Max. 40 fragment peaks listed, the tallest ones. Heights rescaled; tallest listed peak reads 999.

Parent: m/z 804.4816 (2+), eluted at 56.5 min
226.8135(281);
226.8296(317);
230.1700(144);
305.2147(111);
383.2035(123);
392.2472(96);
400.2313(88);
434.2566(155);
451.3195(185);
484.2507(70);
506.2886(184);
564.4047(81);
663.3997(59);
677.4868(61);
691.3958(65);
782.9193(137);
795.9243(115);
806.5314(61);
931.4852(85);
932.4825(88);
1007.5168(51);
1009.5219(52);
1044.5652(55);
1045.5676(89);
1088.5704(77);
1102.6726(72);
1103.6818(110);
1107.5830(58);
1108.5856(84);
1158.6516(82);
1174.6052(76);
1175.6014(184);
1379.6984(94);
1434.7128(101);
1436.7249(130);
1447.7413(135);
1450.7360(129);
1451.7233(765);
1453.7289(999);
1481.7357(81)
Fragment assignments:
451.3195  y1
564.4047  y2
677.4868  y3
806.5314  y4
1102.6726  y7
392.2472  b1
506.2886  b2
931.4852  b6
1044.5652  b7
305.2147  tag ion
932.4825  b6 isotope
What it could be:
1) [TMTpro]-SNPQAELIK[TMTpro] (prob. 90%)
Elemental formula: C59[13C]14H124N14[15N]4O21; Monoisotopic mass: 1606.9540 Da; Backbone bonds with an ion: 6 of 8; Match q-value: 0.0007; Residues whose order the peaks leave open: P3-A5

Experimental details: The protease used was trypsin. Acquisition instrument: Orbitrap Fusion Lumos.